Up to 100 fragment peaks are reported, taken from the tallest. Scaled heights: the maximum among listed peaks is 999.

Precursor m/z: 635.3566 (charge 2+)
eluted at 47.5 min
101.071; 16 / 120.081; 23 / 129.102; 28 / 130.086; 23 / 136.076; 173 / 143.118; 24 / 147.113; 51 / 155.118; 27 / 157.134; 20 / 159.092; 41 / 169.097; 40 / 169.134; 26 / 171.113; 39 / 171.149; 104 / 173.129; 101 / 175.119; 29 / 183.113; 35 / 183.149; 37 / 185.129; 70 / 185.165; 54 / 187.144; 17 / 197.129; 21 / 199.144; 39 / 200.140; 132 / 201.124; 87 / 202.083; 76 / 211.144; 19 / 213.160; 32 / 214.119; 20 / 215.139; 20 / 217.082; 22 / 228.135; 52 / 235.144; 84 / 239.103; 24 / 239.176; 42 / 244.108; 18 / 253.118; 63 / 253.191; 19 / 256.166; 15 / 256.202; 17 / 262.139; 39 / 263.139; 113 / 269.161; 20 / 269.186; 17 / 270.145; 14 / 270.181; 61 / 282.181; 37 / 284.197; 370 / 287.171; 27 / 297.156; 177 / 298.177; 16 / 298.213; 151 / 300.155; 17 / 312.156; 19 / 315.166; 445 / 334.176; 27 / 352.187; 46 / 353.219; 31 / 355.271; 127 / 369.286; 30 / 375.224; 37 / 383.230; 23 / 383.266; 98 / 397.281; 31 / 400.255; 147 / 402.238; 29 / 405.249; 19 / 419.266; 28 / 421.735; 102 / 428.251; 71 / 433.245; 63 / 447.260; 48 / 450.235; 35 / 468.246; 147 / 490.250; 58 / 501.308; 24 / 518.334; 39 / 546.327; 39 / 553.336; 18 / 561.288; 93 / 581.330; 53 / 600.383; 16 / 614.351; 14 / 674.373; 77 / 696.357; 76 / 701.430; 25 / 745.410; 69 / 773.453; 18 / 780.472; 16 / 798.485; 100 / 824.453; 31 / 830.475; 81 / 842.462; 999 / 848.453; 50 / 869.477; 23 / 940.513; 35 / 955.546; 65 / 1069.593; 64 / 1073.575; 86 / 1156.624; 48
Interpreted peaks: {"147.113": "y1", "262.139": "y2", "375.224": "y3", "490.250": "y4", "561.288": "y5", "674.373": "y6", "745.410": "y7", "842.462": "y8", "421.735": "y8^2+", "955.546": "y9", "1069.593": "y10", "1156.624": "y11", "201.124": "b2", "315.166": "b3", "428.251": "b4", "129.102": "y1-H2O", "130.086": "y1-NH3", "824.453": "y8-H2O", "183.113": "b2-H2O", "297.156": "b3-H2O", "173.129": "a2", "287.171": "a3", "400.255": "a4", "157.134": "AL-CO internal", "169.097": "PA internal", "183.149": "LP-CO internal", "185.129": "AL internal", "200.140": "NL-CO internal", "202.083": "SN internal", "211.144": "LP internal", "228.135": "NL internal", "256.166": "ALA internal", "282.181": "LPA internal", "300.155": "LAD internal", "353.219": "PALA internal", "468.246": "PALAD internal", "581.330": "PALADI internal"}
Peptide call: LSNLPALADIDK
Confidence: firm, 99%
Chemical formula: C56H96N14O19; Theoretical neutral mass: 1268.6976 Da; Precursor mass error: +0.8 ppm; Share of listed intensity explained: 54%; Bond coverage: 11 of 11; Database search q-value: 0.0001; From protein: UDP-N-acetylglucosamine 1-carboxyvinyltransferase (murA, Q55673); Protein positions: 54-65; Protein's organism: Synechocystis sp.; Measured neutral mass: 1268.699 Da; Order not fixed by the main ion series: none

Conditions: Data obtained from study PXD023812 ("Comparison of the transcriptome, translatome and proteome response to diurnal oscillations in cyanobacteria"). Biological source: Synechocystis sp. PCC 6803 substr. GT-I. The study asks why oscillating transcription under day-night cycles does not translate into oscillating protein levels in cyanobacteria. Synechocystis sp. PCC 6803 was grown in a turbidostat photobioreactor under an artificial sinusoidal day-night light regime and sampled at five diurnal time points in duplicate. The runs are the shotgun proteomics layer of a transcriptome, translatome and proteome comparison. Recorded for this sample: strain: PCC 6803 substrain GT-I; material: cells; medium: BG-11; setting: turbidostat photobioreactor, artificial day-night light regime, 7% CO2. Protein digestion was performed with trypsin. Which instrument and fragmentation? Q Exactive HF and HCD.